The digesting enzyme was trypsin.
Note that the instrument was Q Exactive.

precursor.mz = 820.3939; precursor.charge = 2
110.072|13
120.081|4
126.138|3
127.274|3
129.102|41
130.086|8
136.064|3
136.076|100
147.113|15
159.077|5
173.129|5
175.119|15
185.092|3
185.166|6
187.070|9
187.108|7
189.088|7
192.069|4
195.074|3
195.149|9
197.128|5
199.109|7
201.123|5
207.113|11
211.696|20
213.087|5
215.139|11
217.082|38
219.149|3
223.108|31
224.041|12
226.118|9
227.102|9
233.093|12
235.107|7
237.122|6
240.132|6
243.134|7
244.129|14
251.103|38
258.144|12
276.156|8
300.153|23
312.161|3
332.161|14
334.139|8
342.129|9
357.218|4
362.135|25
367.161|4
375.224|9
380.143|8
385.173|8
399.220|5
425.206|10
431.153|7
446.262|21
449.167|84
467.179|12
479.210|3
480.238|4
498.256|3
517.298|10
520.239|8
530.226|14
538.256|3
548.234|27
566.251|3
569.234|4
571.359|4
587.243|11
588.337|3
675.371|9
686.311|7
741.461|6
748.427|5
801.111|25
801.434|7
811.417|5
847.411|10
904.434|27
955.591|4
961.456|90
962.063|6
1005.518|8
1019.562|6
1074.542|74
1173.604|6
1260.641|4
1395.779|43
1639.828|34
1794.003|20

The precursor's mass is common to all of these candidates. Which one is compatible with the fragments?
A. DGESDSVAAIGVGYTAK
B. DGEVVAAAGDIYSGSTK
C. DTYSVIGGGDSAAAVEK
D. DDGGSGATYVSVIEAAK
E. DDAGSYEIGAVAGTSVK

DTYSVIGGGDSAAAVEK (C). Matched b and y ions per candidate: 1 for A, 1 for B, 17 for C, 1 for D and 1 for E.

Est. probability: 0.99
Peaks accounted for:
129.102  y1-H2O
130.086  y1-NH3
136.076  imm(Y)
147.113  y1
159.077  int. SA
187.108  int. SV
189.088  a2
217.082  b2
223.108  int. YS-CO
233.093  int. YS-H2O
251.103  int. YS
258.144  y2-H2O
276.156  y2
300.153  int. AVE
357.218  y3-H2O
362.135  b3-H2O
375.224  y3
380.143  b3
446.262  y4
449.167  b4-H2O
467.179  b4
517.298  y5
548.234  b5-H2O
566.251  b5
588.337  y6
675.371  y7
847.411  y9
904.434  y10
961.456  y11
1074.542  y12
1173.604  y13
1260.641  y14